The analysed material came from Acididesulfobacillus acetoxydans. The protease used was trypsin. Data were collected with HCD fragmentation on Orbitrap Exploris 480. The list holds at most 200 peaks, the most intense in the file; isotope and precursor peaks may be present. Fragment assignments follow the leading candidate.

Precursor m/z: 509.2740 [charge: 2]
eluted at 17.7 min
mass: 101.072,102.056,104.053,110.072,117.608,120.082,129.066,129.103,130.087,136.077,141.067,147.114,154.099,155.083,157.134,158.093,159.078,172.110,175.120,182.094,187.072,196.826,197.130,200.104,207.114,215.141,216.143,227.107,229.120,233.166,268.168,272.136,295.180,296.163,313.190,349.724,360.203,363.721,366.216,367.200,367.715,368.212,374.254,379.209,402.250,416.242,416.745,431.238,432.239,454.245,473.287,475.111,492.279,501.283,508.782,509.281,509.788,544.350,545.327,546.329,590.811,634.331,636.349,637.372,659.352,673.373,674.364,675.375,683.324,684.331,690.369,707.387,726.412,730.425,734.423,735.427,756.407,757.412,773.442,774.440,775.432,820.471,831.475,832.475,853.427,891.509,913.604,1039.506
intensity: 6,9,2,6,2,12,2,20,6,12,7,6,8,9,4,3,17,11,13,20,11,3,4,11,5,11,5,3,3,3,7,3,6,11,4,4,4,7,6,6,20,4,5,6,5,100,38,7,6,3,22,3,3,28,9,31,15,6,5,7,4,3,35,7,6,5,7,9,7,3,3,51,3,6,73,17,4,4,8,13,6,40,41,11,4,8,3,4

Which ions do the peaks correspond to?
637.372 -> y5, 734.423 -> y6, 367.715 -> y6(2+), 831.475 -> y7, 416.242 -> y7(2+), 187.072 -> b2, 636.349 -> b6, 159.078 -> a2, 102.056 -> imm(E), 136.077 -> imm(Y), 416.745 -> y7(2+) iso1, 735.427 -> y6 iso1, 832.475 -> y7 iso1

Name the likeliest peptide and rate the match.
GEPPVRYLS, probability 90%

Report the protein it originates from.
Uncharacterized protein (DEACI_2483, A0A8S0WPB7), residues 242 to 250.

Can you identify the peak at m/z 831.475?
For m/z 831.475, the assignment is y7: the last 7 residues (PPVRYLS), charge 1+.